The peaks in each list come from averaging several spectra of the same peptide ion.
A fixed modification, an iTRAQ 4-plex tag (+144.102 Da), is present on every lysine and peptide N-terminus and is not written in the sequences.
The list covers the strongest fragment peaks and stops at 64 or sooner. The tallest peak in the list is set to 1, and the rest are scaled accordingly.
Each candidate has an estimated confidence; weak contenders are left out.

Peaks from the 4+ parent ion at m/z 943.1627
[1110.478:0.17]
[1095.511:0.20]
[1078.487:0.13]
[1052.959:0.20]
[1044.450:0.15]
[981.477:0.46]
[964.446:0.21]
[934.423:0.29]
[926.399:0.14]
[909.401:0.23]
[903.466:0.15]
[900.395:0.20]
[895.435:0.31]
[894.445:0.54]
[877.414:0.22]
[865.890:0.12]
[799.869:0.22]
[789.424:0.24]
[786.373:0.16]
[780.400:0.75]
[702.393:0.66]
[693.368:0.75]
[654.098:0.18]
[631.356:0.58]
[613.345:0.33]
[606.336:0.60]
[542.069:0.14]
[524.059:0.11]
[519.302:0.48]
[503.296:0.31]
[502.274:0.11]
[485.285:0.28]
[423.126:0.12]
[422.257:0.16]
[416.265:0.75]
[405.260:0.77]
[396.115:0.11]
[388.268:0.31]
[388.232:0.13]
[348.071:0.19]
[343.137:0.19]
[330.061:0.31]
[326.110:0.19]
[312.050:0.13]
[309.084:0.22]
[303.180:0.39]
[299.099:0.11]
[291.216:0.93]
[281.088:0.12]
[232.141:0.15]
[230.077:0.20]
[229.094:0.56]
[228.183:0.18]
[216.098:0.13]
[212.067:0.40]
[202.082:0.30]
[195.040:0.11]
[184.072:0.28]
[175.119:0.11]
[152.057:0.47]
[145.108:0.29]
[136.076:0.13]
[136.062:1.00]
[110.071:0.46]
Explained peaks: 291.216 is y1 +K, 405.260 is y2 +N, 519.302 is y3 +N, 606.336 is y4 +S, 693.368 is y5 +S, 780.400 is y6 +S, 894.445 is y7 +N, 981.477 is y8 +S, 1095.511 is y9 +N, 232.141 is b1 +S, 303.180 is b2 +A, 416.265 is b3 +L, 503.296 is b4 +S, 631.356 is b5 +Q, 702.393 is b6 +A, 789.424 is b7 +S, 903.466 is b8 +N, 799.869 is b14^2, 1052.959 is b19^2, 388.232 is y2-NH3, 502.274 is y3-NH3, 877.414 is y7-NH3, 964.446 is y8-NH3, 1078.487 is y9-NH3, 485.285 is b4-H2O, 613.345 is b5-H2O, 900.395 is b16-NH3^2, 1044.450 is b19-NH3^2, 388.268 is a3, 184.072 is int. SN-H2O, 202.082 is int. SN, 216.098 is int. SQ, 229.094 is int. NN, 230.077 is int. ND, 343.137 is int. NNN, 110.071 is Imm-H, 145.108 is intact tag, 895.435 is y7 isotope
Interpretation: SALSQASNNNTNDHMSSSNNNNNNNSNSSSNNK
Confidence: very strong
Formula: C136[13C]6H229N53[15N]2O64S

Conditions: The biological source of the sample is Plasmodium falciparum. Tandem mass spectra were obtained by HCD.